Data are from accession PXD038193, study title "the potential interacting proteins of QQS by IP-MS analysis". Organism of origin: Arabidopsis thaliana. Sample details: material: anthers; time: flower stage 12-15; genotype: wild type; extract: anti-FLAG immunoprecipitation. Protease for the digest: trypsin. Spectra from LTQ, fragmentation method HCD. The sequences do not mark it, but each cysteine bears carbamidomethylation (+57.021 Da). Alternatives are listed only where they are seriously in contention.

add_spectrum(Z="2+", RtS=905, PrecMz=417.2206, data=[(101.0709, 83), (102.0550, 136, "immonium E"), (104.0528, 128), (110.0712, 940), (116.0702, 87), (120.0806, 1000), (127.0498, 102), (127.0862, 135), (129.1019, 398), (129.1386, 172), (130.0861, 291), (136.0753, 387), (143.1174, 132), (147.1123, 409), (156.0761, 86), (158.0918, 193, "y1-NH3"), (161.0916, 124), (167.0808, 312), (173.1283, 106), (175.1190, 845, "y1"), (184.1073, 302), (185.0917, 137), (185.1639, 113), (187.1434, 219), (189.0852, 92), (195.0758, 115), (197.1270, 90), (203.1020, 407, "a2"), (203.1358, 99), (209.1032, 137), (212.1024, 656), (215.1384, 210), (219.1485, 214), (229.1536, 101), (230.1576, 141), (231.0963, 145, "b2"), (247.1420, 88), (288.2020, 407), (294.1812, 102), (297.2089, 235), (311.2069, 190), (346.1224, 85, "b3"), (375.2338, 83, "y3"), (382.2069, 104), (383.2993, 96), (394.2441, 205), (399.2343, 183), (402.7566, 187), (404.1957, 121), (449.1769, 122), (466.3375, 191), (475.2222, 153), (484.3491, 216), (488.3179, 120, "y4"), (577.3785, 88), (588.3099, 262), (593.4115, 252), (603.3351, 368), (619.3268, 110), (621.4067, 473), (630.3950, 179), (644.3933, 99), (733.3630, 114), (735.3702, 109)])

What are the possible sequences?
TEDLLSR
Confidence: 0.95